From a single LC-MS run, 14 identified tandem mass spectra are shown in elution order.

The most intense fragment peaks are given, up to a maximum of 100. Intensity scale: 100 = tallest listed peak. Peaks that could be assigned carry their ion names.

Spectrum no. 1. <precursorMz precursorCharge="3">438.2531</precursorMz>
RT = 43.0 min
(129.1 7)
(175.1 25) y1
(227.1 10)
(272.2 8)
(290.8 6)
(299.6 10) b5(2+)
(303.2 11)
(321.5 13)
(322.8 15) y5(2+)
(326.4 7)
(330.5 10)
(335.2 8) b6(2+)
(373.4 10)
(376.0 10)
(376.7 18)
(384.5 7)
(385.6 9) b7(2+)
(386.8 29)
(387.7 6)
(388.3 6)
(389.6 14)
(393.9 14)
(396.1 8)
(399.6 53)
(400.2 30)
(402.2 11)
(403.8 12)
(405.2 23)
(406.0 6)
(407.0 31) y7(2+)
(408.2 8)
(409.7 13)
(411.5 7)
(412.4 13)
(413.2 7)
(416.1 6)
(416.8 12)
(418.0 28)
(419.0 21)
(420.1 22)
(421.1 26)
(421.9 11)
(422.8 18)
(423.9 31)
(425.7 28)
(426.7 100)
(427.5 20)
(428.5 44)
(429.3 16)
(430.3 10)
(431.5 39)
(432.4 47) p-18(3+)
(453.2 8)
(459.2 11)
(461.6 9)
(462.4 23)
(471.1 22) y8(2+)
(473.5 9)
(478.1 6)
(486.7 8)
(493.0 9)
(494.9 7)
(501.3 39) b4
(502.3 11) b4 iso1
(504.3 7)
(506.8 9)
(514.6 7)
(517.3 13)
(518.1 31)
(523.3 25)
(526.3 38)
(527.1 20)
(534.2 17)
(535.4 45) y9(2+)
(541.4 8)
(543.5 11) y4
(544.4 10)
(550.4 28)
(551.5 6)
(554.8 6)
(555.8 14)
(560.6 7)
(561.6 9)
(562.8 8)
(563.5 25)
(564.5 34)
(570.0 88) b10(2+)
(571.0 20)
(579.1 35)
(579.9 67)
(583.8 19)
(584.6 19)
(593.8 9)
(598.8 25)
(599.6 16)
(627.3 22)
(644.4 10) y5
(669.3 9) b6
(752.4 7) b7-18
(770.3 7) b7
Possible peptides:
* SREQPATVLRR	very strong
Source protein: Isocitrate lyase (KIW84_036285, A0A9D4Y472)
Residues: 9-19
Organism: Pisum sativum
Residues the ladder does not order: S1-R2, V8-R10

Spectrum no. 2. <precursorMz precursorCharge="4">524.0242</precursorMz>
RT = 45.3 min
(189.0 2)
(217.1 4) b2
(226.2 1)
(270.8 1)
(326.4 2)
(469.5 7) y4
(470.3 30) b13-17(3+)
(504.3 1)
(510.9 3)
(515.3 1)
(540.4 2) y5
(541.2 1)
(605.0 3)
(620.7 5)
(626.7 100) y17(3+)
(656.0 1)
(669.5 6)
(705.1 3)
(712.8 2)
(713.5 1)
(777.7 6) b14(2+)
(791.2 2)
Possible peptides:
* SEPAKPKVEEAEEEAPKPK	strong
Source protein: Elongation factor 1-gamma (KIW84_015908, A0A9D5BRZ7)
Residues: 237-255
Organism: Pisum sativum
Residues the ladder does not order: S1-E2, P3-E14, P16-K19

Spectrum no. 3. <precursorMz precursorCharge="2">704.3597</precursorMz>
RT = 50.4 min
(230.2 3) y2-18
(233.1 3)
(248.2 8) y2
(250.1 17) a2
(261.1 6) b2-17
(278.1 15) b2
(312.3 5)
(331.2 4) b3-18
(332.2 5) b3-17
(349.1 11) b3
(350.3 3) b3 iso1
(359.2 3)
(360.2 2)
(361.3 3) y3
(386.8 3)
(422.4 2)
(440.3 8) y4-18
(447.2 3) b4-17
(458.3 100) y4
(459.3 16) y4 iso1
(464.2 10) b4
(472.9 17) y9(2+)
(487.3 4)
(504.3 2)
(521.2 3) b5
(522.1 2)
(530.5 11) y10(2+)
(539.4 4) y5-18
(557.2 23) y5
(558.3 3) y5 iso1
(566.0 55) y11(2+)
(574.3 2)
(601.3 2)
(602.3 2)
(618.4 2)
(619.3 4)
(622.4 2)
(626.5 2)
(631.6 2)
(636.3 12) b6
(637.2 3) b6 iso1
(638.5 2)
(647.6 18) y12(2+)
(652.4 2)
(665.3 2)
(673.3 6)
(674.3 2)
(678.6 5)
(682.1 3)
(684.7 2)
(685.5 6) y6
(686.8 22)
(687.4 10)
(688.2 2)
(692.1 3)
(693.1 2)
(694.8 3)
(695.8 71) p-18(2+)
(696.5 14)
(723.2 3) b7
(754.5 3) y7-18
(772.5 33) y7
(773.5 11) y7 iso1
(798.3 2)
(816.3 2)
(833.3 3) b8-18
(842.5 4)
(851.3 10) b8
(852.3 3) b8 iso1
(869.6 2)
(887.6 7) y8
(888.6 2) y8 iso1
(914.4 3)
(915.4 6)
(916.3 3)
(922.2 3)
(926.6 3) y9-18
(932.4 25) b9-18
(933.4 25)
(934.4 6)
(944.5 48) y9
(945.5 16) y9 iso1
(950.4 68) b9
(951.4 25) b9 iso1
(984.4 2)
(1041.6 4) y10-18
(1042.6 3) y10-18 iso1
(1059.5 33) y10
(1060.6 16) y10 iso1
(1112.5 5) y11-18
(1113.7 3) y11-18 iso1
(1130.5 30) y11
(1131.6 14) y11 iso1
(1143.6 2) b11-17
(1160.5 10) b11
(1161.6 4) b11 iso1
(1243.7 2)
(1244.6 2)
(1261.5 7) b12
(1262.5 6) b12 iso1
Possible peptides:
* NYADGDSKVPLTK	very strong
Residues the ladder does not order: none

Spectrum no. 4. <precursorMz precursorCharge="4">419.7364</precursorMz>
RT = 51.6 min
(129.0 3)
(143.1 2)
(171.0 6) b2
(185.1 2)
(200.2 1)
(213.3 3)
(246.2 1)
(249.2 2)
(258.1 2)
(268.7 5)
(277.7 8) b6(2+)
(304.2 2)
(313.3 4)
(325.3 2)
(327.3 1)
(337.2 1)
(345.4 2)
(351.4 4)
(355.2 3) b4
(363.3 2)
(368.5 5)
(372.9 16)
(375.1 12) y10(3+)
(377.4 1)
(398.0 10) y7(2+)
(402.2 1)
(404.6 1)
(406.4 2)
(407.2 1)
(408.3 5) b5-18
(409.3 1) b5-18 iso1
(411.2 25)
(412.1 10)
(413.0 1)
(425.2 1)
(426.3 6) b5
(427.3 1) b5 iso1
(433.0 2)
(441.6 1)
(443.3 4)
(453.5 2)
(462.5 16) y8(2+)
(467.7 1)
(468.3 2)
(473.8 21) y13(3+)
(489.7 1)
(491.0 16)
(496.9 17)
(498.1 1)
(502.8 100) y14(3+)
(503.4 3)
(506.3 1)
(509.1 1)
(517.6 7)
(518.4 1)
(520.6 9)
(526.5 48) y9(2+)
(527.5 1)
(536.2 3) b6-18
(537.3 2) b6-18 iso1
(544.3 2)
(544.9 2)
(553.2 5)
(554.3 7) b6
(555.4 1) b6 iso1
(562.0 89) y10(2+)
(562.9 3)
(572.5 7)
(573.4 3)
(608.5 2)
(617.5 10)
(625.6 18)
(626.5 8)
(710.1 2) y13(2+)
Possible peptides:
* VASPAQAQEVHAALRK	very strong
Source protein: Triose-phosphate isomerase (KIW84_057850, A0A9D5ANH2)
Residues: 176-191
Organism: Pisum sativum
Residues the ladder does not order: V1-A2, V10-K16

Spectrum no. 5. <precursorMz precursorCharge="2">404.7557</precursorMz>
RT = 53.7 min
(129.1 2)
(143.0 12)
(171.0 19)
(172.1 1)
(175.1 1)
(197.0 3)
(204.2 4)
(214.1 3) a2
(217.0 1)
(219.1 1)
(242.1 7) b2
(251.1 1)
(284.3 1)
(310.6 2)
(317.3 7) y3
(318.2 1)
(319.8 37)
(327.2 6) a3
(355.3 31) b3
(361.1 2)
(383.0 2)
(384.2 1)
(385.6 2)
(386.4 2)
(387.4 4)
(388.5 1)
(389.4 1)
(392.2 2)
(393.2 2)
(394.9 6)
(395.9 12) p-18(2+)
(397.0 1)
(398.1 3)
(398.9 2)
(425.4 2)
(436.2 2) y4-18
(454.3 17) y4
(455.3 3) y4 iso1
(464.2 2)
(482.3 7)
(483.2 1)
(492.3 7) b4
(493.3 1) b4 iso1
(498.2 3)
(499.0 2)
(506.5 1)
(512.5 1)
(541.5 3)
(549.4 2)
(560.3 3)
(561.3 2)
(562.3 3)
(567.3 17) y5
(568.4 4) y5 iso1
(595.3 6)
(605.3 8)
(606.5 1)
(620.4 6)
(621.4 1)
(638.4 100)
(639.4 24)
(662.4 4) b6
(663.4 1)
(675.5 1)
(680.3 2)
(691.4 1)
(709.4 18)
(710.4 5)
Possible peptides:
* QILHGLK	very strong
Source protein: mitogen-activated protein kinase kinase kinase (KIW84_053930, A0A9D5AGV6)
Residues: 384-390
Organism: Pisum sativum
Residues the ladder does not order: Q1-I2, G5-L6

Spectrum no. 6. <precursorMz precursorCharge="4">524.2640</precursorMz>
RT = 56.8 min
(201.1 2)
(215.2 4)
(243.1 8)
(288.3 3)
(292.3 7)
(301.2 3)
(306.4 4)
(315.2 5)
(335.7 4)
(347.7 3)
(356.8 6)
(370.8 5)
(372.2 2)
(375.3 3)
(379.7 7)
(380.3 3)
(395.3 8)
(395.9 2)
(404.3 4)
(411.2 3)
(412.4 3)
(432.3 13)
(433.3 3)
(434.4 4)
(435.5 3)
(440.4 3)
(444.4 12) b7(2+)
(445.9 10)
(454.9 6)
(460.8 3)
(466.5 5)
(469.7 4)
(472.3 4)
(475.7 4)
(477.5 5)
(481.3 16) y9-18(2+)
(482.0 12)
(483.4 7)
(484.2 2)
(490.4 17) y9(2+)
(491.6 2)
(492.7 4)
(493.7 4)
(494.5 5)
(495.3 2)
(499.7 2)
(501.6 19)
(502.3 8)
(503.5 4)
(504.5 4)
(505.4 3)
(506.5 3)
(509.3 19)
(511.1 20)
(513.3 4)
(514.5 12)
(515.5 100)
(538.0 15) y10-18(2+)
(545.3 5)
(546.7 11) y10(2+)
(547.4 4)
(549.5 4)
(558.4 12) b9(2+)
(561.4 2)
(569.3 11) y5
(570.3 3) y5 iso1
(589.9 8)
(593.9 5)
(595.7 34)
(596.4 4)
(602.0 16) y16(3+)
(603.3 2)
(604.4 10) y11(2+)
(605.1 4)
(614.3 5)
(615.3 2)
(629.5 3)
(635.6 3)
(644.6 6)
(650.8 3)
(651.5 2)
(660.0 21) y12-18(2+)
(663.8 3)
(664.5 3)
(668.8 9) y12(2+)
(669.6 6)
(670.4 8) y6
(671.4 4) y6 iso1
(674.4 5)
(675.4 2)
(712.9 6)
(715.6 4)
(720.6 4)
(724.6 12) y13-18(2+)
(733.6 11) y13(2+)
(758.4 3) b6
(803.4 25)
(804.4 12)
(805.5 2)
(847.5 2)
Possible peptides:
* YKHSLEEDLATHTSGHLR	very strong
Residues the ladder does not order: Y1-K2, H3-L5, A10-H12, S14-R18

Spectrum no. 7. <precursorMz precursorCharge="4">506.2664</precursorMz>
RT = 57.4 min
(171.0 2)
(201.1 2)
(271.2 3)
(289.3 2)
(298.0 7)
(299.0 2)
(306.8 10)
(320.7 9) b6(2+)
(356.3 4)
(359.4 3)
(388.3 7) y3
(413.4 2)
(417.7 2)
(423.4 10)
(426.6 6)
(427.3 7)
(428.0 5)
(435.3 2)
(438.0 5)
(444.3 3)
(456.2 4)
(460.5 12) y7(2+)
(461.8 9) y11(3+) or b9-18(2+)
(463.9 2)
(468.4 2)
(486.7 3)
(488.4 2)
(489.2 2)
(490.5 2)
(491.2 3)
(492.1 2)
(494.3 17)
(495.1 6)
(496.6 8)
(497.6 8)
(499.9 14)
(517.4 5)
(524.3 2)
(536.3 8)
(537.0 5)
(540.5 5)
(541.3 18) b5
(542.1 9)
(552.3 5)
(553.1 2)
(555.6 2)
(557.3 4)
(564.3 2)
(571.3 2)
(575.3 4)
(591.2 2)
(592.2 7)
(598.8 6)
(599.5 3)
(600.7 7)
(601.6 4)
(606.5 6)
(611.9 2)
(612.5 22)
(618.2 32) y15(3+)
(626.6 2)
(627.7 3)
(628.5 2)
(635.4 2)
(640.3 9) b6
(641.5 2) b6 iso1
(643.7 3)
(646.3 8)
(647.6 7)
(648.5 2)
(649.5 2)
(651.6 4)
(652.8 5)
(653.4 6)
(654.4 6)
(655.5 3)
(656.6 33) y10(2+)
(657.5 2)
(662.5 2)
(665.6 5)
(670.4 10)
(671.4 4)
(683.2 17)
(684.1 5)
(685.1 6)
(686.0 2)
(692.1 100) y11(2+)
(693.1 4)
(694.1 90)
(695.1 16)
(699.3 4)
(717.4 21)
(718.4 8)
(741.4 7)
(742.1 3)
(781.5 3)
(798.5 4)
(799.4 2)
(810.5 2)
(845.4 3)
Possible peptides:
* AVQNQVADNYYRPDLKK	very strong
Source protein: 60S ribosomal protein L28-2 (KIW84_058102, A0A9D5ANL3)
Residues: 132-148
Organism: Pisum sativum
Residues the ladder does not order: A1-V2, Q3-Q5, D8-Y10, Y11-D14, L15-K17

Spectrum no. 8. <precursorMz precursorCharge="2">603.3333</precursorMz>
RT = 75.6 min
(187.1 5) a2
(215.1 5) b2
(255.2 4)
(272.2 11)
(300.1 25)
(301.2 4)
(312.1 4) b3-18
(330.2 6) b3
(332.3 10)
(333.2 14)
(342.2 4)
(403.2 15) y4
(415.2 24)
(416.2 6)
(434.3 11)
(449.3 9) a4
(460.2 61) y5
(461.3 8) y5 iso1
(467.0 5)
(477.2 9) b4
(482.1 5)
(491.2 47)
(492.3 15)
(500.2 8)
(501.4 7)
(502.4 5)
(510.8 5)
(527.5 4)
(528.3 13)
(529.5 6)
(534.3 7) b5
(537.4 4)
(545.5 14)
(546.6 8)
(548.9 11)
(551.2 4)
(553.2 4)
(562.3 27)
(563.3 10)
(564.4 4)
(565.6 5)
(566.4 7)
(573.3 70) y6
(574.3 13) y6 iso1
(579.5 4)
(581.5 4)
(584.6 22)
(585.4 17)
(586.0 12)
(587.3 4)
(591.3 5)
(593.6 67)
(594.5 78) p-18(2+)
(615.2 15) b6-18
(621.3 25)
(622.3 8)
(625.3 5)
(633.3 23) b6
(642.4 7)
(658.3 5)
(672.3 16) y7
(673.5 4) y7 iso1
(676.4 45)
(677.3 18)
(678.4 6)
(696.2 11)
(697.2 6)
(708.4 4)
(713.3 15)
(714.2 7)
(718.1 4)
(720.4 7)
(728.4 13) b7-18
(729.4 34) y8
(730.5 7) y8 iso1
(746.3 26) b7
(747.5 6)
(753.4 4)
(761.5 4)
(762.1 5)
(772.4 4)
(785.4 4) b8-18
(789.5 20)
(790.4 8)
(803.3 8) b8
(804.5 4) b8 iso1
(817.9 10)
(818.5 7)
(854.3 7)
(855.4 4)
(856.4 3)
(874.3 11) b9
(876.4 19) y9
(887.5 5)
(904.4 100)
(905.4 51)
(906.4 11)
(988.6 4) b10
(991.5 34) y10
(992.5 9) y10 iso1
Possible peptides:
* LTDFGVIGANAK	very strong
Residues the ladder does not order: L1-T2, A11-K12

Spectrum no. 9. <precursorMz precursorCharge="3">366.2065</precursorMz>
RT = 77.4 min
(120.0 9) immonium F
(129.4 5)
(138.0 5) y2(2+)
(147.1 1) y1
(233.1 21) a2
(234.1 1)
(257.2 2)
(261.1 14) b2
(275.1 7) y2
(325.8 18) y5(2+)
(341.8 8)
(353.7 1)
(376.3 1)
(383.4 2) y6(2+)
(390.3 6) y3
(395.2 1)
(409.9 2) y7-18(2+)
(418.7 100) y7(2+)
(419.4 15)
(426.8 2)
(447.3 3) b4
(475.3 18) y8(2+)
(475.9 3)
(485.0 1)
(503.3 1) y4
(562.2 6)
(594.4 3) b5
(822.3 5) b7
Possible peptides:
* FLADFIDKK	very strong
Source protein: Glutathione S-transferase (KIW84_021437, A0A9D5B9B4)
Residues: 99-107
Organism: Pisum sativum
Residues the ladder does not order: none

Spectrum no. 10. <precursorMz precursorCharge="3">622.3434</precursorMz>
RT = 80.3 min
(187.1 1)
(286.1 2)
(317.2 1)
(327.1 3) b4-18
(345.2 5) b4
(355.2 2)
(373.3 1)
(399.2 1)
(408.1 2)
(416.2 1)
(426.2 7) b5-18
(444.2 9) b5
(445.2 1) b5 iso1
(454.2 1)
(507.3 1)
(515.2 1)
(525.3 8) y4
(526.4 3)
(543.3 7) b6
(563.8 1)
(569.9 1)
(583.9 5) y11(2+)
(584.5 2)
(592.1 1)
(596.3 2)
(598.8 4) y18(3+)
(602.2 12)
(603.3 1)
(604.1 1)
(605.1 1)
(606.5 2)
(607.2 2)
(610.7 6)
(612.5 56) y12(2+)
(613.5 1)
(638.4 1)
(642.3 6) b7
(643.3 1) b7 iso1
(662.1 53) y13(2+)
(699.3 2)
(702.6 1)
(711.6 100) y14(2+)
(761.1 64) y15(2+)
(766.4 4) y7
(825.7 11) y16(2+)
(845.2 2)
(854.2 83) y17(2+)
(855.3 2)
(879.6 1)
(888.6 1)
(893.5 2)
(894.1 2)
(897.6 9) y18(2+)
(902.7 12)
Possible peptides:
* ASGEVVVGDATLGAIHIQK	very strong
Residues the ladder does not order: D9-L12, G13-I15, H16-K19

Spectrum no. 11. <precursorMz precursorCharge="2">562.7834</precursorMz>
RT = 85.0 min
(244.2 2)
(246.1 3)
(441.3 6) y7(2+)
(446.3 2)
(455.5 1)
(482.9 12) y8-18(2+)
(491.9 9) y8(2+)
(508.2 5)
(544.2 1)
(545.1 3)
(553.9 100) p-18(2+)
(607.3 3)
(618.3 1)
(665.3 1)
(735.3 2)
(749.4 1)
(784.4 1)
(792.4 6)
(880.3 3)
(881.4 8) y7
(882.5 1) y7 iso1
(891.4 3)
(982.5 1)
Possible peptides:
* AATPMFLMSR	strong
Residues the ladder does not order: P4-R10

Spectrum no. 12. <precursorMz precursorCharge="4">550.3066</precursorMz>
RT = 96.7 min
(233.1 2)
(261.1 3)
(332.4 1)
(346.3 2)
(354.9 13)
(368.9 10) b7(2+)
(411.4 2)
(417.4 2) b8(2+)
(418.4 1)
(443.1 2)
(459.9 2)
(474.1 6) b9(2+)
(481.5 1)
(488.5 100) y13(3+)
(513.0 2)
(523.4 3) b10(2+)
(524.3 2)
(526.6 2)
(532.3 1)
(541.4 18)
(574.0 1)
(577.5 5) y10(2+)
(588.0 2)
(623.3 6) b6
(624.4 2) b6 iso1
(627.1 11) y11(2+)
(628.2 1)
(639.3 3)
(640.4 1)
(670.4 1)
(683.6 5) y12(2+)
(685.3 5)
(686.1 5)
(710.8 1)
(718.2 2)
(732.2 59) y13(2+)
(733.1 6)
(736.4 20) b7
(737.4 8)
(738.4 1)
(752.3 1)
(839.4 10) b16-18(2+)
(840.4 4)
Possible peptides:
* LGHAPFIPLVEESAFSSLKR	strong
Source protein: Elongation factor 1-gamma (KIW84_015908, A0A9D5BRZ7)
Residues: 116-135
Organism: Pisum sativum
Residues the ladder does not order: L1-F6, E11-R20

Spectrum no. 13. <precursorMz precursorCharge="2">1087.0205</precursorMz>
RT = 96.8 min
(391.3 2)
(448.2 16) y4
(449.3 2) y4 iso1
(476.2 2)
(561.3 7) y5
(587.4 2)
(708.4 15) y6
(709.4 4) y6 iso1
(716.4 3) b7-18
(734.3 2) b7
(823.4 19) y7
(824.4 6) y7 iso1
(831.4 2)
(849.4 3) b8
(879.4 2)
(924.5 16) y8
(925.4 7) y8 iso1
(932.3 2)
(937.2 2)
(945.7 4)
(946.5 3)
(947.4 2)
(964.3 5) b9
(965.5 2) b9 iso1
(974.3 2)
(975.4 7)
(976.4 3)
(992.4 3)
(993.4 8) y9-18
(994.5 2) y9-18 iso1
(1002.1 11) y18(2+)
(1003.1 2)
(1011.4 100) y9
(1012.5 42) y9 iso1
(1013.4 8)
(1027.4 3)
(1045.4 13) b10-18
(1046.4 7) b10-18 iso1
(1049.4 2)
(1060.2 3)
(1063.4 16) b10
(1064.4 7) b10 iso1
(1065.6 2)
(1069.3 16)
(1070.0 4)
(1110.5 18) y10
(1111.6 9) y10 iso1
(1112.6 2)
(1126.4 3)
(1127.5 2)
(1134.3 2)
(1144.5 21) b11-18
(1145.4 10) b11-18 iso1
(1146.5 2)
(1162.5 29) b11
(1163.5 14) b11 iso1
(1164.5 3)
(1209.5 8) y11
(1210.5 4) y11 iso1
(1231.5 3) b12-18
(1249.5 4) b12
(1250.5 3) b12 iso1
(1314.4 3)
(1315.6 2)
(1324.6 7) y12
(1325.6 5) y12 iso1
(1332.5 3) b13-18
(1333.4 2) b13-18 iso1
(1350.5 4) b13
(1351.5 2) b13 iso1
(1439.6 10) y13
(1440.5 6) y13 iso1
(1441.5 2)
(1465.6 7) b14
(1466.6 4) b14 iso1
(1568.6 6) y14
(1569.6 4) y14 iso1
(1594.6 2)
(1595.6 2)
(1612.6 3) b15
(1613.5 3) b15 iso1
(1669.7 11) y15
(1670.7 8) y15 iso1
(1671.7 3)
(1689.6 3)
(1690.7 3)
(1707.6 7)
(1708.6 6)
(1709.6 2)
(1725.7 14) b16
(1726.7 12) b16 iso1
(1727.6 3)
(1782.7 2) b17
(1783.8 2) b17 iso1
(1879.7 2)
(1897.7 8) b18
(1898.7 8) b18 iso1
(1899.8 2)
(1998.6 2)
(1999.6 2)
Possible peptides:
* GILGYTEDDVVSTDFIGDTR	very strong
Residues the ladder does not order: G1-I2, L3-Y5, T19-R20

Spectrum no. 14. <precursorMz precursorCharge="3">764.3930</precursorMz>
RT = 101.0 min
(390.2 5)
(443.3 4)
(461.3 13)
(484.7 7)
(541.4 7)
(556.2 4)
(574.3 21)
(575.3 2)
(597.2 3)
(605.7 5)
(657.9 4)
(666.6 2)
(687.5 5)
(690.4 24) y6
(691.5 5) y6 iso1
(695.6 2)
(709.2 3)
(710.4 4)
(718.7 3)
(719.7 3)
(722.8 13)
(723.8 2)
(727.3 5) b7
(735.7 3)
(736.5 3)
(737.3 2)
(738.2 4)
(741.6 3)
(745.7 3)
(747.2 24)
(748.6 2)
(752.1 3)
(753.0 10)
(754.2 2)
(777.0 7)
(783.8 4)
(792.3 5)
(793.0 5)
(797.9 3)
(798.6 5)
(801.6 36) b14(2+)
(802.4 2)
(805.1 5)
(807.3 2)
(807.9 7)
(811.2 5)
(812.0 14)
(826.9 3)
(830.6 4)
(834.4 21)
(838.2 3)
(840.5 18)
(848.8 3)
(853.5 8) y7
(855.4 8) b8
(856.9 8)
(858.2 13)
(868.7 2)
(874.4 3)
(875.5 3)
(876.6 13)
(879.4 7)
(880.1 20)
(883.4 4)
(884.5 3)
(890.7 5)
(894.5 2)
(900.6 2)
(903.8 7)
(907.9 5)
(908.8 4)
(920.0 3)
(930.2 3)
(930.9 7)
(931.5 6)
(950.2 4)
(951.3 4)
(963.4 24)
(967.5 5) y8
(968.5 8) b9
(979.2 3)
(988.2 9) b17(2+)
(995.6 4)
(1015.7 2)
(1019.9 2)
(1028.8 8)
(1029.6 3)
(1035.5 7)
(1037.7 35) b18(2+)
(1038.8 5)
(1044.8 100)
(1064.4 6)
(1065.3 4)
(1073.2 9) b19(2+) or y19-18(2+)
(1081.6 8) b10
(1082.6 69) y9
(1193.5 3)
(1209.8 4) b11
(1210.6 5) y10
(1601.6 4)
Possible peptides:
* QATNQALQLLQDNYPEFVAK	strong
Residues the ladder does not order: Q1-L7, P15-F17, A19-K20

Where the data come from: The sample derives from Lathyrus oleraceus. The protein sample was treated with trypsin for digestion. For these measurements the instrument was LTQ Orbitrap and fragmentation was done by CID. Fragment m/z values are accurate only to about 0.5.